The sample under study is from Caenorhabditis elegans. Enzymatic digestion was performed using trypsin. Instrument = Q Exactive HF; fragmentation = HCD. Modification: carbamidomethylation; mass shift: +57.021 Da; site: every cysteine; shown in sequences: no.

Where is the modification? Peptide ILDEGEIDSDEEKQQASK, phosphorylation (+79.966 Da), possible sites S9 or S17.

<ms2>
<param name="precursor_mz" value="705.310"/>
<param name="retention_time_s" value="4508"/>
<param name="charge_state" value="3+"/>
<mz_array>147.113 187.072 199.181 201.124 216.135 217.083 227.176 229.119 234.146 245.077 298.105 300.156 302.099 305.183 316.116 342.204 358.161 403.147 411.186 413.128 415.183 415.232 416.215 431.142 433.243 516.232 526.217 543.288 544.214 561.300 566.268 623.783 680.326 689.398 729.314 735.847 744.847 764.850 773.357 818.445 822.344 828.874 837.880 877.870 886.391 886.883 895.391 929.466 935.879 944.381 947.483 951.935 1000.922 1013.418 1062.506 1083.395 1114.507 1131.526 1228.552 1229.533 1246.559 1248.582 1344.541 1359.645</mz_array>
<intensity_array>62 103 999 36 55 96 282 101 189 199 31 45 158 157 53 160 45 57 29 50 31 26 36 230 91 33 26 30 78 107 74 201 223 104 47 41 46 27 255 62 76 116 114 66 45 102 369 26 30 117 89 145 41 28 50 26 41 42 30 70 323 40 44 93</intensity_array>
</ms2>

y2 at 234.146, y3 at 305.183 and y5 at 561.300: consistent with S9, not with S17. The peptide is ILDEGEIDS[Phospho]DEEKQQASK; the site is S9.

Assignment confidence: 0.99
Interpreted peaks: {"147.113": "y1", "187.072": "EG internal", "199.181": "a2", "201.124": "LD-CO internal", "216.135": "y2-H2O", "217.083": "DE-CO internal", "227.176": "b2", "229.119": "LD internal", "234.146": "y2", "245.077": "DE internal", "298.105": "EGE-H2O internal", "300.156": "GEI internal", "302.099": "DEG internal", "305.183": "y3", "316.116": "EGE internal", "342.204": "b3", "358.161": "LDE internal", "415.183": "LDEG internal", "415.232": "y4-H2O", "416.215": "y4-NH3", "431.142": "DEGE internal", "433.243": "y4", "543.288": "y5-H2O", "561.300": "y5", "566.268": "y10-H3PO4^2", "623.783": "y11-H3PO4^2", "680.326": "y12-H3PO4^2", "689.398": "y6", "729.314": "y12^2", "744.847": "y13-H3PO4^2", "773.357": "y14-H3PO4^2", "818.445": "y7", "822.344": "y14^2", "837.880": "y15-H3PO4^2", "877.870": "y15-H2O^2", "895.391": "y16-H3PO4^2", "929.466": "y8-H2O", "944.381": "y16^2", "947.483": "y8", "951.935": "y17-H3PO4^2", "1000.922": "y17^2", "1062.506": "y9", "1131.526": "y10-H3PO4", "1246.559": "y11-H3PO4", "1344.541": "y11", "1359.645": "y12-H3PO4"}